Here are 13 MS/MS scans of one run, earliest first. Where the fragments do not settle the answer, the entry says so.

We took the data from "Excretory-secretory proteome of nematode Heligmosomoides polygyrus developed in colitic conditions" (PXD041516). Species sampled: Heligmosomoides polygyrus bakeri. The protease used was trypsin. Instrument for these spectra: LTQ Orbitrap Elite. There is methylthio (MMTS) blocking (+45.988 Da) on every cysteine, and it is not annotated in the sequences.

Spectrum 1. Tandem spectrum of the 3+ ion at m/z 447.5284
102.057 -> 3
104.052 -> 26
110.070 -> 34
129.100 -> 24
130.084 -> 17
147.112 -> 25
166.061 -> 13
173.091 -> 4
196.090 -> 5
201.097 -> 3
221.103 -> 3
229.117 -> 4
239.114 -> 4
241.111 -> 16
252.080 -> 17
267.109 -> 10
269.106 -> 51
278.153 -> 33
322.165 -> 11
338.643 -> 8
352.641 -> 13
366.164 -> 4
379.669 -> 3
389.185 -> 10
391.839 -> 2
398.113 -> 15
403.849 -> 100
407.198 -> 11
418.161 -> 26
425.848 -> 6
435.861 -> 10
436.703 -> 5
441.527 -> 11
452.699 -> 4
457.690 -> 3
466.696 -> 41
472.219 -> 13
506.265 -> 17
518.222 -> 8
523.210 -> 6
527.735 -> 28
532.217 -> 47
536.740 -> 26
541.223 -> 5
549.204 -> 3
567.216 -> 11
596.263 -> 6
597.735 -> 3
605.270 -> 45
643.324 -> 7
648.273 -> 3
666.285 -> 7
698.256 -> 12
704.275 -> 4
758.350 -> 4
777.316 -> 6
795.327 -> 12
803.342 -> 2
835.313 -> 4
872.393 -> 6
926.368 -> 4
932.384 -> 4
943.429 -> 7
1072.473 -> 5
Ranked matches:
* MHEANDHVEMK (very strong)
Bonds covered: 10 of 10
Annotation: 403.849 y10³⁺, 269.106 b2, 532.217 b9²⁺, 605.270 y10²⁺, 110.070 H immonium, 278.153 y2, 527.735 y9-H2O²⁺, 536.740 y9²⁺, 104.052 M immonium, 418.161 b7²⁺, 147.112 y1, 130.084 y1-NH3, 506.265 y4, 241.111 a2, 472.219 y8²⁺, 698.256 b6, 441.527 p-H2O³⁺, 322.165 y5²⁺, 407.198 y3, 389.185 y3-H2O, 267.109 internal HE, 643.324 y5, 943.429 y8, 872.393 y7, 523.210 b9-H2O²⁺, 596.263 y10-H2O²⁺, 436.703 y7²⁺, 1072.473 y9, 229.117 internal VE, 835.313 b7, 758.350 y6, 239.114 internal HE-CO, 597.735 b10²⁺

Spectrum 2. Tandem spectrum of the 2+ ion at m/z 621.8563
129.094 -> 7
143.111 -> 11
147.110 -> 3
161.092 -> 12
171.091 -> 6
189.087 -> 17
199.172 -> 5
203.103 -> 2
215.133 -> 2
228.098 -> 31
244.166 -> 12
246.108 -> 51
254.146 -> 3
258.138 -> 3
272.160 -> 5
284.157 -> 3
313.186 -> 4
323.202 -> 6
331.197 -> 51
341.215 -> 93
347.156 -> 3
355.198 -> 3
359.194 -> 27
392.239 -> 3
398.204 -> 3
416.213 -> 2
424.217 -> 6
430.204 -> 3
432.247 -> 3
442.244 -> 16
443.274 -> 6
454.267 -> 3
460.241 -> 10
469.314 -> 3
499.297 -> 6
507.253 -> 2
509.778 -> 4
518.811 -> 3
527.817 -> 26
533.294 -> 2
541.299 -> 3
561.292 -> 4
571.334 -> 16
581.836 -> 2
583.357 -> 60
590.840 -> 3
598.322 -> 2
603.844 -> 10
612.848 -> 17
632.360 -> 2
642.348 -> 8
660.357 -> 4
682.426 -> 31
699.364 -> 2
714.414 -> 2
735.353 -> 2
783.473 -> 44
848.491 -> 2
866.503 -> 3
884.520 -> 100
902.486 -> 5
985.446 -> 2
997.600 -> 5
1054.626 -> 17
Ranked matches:
* TSGITTVGGKPPK (very strong)
Bonds covered: 10 of 12
Annotation: 884.520 y9, 341.215 y3, 583.357 y6, 246.108 b3, 331.197 a4, 783.473 y8, 682.426 y7, 228.098 b3-H2O, 359.194 b4, 527.817 y11²⁺, 1054.626 y11, 189.087 b2, 612.848 p-H2O²⁺, 571.334 y12²⁺, 161.092 a2, 244.166 y2, 460.241 b5, 642.348 b7-H2O, 902.486 b10, 272.160 internal GIT, 997.600 y10, 561.292 b6, 660.357 b7, 866.503 y9-H2O, 469.314 y4, 432.247 a5, 518.811 y11-H2O²⁺, 392.239 y8²⁺, 203.103 internal TT, 632.360 a7, 533.294 a6, 699.364 b8-H2O

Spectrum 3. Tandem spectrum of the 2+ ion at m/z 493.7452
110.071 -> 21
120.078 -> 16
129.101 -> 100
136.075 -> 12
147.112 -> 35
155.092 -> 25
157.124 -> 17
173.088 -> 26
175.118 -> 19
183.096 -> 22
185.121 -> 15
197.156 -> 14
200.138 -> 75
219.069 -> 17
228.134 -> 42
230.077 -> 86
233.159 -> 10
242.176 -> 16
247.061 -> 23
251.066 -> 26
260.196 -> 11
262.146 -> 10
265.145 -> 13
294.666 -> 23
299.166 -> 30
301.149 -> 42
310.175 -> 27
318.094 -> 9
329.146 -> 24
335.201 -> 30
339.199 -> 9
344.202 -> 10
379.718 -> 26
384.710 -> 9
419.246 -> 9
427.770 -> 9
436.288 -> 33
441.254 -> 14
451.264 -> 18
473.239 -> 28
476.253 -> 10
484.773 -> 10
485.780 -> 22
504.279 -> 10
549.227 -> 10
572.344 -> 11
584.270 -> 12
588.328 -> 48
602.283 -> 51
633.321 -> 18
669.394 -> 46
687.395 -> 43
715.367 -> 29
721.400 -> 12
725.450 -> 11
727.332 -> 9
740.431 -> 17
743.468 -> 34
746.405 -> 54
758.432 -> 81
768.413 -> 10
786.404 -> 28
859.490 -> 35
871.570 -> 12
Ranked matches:
* EAALEYYK (strong)
Bonds covered: 6 of 7
Annotation: 129.101 y1-H2O, 602.283 y4, 147.112 y1, 715.367 y5, 786.404 y6, 473.239 y3, 310.175 y2, 136.075 Y immonium, 584.270 y4-H2O
Looks chimeric with: KLLELESR, charge 2, m/z 494.30; its peaks: 175.118 y1, 504.279 y4, 633.321 y5, 746.405 y6, 859.490 y7

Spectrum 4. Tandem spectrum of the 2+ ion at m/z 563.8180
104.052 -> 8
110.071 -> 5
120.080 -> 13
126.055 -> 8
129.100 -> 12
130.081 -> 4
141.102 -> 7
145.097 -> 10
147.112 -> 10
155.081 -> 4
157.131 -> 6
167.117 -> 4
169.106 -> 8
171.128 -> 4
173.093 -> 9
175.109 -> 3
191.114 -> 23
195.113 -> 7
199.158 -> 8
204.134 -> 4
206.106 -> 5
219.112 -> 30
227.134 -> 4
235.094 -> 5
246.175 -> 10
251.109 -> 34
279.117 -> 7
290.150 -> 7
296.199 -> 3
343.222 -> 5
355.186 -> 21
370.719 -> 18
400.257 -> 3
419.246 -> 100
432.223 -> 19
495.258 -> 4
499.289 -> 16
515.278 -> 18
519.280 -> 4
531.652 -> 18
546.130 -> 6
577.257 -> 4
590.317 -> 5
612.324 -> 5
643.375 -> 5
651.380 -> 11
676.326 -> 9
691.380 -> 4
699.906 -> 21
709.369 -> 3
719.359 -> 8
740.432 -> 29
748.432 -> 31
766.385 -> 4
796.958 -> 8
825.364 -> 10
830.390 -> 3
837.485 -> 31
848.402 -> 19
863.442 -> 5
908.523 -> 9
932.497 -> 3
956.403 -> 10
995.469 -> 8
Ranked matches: no peptide assigned

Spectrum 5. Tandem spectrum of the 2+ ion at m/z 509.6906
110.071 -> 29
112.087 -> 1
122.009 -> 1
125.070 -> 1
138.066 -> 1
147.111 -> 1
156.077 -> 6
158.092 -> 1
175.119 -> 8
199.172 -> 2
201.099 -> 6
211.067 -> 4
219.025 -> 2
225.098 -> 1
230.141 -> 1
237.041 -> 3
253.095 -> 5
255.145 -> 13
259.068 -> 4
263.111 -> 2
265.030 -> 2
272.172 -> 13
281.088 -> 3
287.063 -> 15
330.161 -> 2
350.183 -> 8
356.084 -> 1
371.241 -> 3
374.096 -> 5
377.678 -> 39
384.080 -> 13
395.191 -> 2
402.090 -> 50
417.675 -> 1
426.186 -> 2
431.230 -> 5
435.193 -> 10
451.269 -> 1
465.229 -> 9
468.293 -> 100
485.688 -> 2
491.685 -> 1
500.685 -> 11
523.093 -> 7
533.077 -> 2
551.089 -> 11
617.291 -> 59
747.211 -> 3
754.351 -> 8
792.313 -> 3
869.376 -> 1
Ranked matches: no reliable match

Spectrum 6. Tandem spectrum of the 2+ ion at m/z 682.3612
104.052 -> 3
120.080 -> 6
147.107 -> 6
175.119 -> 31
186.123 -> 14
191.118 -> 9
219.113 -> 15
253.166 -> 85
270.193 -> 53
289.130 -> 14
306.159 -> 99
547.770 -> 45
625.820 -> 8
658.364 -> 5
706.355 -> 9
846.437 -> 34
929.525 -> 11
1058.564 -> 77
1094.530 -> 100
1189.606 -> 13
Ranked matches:
* LRPYQSLAEMR (very strong)
Bonds covered: 6 of 10
Annotation: 1094.530 y9, 306.159 y2, 253.166 b2-NH3, 1058.564 b9, 270.193 b2, 547.770 y9²⁺, 175.119 y1, 289.130 y2-NH3, 1189.606 b10, 929.525 b8, 706.355 y6, 625.820 y10²⁺, 658.364 b5, 104.052 M immonium

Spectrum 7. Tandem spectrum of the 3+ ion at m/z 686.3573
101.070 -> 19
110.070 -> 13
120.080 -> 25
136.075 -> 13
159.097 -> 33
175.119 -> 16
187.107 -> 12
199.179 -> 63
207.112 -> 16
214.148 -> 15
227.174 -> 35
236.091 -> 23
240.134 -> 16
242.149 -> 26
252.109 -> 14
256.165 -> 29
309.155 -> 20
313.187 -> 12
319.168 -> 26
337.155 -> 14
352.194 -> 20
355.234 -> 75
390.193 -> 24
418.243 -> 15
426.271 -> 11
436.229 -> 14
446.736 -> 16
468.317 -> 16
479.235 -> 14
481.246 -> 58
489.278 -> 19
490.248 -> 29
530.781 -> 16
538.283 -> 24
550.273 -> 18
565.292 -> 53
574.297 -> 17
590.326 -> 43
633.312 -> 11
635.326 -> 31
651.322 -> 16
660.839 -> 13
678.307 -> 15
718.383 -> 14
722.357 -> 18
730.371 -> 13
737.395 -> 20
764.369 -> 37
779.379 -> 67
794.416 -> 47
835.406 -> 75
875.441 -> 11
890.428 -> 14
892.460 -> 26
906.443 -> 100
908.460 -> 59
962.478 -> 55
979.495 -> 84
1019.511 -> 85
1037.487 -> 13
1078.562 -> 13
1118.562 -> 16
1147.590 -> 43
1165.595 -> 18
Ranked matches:
* NHNLATAGISVANGFTAVSGR (very strong)
Bonds covered: 16 of 20
Annotation: 979.495 b10, 779.379 b8, 908.460 y9, 481.246 b10-H2O²⁺, 962.478 b10-NH3, 794.416 y8, 590.326 y6, 1147.590 y12-H2O, 490.248 b10²⁺, 242.149 internal AGI, 892.460 b9, 120.080 F immonium, 390.193 b8²⁺, 737.395 y7, 489.278 y5, 722.357 b7, 550.273 b5, 1165.595 y12, 574.297 y12-H2O²⁺, 651.322 b6, 175.119 y1, 530.781 b11-H2O²⁺, 446.736 b9²⁺, 418.243 y4, 252.109 b2, 479.235 b4, 436.229 internal HNLA, 1078.562 b11, 660.839 b14²⁺, 110.070 H immonium, 187.107 internal SV, 875.441 b9-NH3, 633.312 b6-H2O

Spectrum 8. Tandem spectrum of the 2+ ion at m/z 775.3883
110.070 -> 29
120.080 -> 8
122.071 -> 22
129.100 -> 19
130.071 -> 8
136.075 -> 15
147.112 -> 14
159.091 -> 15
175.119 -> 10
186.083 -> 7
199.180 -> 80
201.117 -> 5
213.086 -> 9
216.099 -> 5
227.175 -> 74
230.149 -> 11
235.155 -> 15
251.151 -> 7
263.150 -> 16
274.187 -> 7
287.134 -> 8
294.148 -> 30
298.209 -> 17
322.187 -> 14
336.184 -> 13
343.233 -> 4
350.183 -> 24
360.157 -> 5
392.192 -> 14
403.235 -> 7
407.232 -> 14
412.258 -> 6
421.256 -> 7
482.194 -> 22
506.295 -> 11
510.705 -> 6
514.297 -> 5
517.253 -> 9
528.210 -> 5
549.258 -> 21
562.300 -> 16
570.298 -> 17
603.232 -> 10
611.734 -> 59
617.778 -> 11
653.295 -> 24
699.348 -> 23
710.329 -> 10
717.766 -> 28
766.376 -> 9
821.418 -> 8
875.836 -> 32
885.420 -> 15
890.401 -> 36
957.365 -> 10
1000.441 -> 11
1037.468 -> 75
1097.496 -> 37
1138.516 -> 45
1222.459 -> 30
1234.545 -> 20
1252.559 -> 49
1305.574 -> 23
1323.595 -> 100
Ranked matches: unidentified

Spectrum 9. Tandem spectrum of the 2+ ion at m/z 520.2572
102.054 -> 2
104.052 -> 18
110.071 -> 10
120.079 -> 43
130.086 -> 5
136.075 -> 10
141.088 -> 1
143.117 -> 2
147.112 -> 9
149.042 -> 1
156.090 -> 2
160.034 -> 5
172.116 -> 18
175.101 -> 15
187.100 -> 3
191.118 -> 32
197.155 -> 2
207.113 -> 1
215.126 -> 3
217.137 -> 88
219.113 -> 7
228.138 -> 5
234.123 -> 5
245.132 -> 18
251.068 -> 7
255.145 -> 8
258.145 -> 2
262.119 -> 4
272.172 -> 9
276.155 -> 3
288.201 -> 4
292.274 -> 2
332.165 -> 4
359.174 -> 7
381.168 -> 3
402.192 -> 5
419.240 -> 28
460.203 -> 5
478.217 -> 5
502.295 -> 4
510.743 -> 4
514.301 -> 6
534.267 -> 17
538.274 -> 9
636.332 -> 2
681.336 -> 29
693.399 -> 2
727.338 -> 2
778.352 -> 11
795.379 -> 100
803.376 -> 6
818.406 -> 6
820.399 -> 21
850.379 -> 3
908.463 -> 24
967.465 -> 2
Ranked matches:
* MLNFDFPR (strong)
Bonds covered: 6 of 7
Annotation: 795.379 y6, 217.137 a2, 120.079 F immonium, 681.336 y5, 419.240 y3, 908.463 y7, 245.132 b2, 104.052 M immonium, 534.267 y4, 778.352 y6-NH3, 272.172 y2, 255.145 y2-NH3, 359.174 b3, 234.123 internal NF-CO, 332.165 y5-H2O²⁺, 262.119 internal NF

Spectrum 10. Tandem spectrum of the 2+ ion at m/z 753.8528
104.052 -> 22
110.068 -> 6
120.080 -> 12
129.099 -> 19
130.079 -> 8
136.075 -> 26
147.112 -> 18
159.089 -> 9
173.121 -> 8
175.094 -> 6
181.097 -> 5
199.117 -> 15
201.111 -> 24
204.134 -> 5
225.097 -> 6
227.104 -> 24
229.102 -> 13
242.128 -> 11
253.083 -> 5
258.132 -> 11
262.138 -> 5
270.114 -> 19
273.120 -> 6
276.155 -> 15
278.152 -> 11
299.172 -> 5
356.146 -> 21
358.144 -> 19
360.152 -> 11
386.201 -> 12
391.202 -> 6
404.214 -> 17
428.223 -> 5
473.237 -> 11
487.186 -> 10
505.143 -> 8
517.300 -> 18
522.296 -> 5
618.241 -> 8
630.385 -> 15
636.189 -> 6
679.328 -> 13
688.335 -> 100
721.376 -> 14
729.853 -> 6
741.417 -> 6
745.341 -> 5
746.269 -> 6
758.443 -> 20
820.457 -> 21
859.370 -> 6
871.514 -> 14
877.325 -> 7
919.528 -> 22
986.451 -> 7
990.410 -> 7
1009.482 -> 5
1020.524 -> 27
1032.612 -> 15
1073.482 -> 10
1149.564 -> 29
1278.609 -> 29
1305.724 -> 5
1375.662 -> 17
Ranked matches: unknown

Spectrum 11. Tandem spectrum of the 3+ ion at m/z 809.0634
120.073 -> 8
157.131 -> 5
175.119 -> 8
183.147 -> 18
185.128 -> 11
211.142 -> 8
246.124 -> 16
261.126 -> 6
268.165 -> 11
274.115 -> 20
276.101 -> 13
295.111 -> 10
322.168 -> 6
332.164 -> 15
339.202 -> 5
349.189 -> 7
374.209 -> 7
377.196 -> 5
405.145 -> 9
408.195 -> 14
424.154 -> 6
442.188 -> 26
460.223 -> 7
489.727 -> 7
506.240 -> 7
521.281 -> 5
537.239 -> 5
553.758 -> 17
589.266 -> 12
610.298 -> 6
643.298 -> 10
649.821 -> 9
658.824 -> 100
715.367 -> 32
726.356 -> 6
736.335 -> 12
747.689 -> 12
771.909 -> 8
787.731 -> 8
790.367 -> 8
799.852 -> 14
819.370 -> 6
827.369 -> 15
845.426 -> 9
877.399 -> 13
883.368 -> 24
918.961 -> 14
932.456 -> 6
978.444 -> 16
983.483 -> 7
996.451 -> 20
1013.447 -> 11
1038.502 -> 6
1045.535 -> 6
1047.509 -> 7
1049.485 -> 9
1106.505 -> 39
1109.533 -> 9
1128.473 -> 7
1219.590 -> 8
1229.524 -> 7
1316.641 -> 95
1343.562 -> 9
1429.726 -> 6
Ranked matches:
* LAM(ox)QEFM(ox)ILPIGATSFHEAMR (very strong)
Bonds covered: 18 of 20
Annotation: 658.824 y12²⁺, 1316.641 y12, 1106.505 y10, 715.367 y13²⁺, 883.368 b7, 996.451 b8, 553.758 y10²⁺, 978.444 y8, 332.164 b3, 918.961 y16²⁺, 408.195 internal FM(ox)I, 276.101 internal M(ox)Q, 877.399 y7, 589.266 b5, 747.689 y19³⁺, 736.335 b6, 268.165 b3-CH4SO, 185.128 b2, 643.298 y5, 295.111 internal FM(ox), 845.426 y15²⁺, 1109.533 b9, 405.145 internal M(ox)QE, 649.821 y12-H2O²⁺, 1049.485 y9, 211.142 internal LP, 1219.590 y11, 771.909 y14²⁺, 790.367 y6, 787.731 p-CH4SO³⁺, 175.119 y1, 1047.509 y18²⁺, 983.483 y17²⁺, 460.223 b4, 489.727 y8²⁺, 374.209 internal M(ox)IL, 506.240 y4, 424.154 internal EFM(ox), 1429.726 y13, 1038.502 y18-H2O²⁺, 932.456 b8-CH4SO, 261.126 internal M(ox)I, 819.370 b7-CH4SO, 1045.535 b9-CH4SO, 610.298 y11²⁺, 157.131 a2, 377.196 y3, 537.239 internal EFM(ox)I, 521.281 internal FM(ox)IL, 339.202 internal PIGA

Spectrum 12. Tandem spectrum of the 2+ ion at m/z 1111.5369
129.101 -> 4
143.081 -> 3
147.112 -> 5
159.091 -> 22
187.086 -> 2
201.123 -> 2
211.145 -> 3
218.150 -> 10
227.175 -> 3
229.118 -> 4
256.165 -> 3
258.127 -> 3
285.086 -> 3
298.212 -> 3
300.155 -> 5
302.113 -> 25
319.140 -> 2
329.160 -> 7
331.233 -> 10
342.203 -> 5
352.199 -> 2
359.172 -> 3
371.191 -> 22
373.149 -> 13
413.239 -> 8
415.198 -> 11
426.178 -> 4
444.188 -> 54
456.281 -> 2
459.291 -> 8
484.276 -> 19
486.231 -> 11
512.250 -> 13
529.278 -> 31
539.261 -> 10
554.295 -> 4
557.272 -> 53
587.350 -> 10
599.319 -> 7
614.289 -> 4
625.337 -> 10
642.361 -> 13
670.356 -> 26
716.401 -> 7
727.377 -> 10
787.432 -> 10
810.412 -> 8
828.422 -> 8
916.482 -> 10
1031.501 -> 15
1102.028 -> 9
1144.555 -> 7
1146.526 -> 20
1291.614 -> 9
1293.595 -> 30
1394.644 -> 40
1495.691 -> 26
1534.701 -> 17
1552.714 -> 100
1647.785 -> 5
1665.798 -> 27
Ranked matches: unassigned

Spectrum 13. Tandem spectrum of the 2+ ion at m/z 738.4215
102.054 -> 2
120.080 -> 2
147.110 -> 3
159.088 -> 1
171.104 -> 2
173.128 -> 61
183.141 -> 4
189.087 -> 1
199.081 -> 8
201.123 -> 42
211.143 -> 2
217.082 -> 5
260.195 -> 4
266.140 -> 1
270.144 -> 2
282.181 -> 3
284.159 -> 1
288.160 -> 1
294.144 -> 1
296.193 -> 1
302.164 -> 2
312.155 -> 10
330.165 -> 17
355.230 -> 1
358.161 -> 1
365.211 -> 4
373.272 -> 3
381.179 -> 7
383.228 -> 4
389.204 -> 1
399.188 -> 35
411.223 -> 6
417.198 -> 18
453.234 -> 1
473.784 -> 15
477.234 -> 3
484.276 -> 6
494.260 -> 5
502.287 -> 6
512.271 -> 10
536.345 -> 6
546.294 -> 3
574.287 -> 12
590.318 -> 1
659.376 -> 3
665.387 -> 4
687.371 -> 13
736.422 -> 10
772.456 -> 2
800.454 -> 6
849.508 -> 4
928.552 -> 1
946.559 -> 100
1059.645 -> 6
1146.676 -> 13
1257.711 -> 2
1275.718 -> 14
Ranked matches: unassigned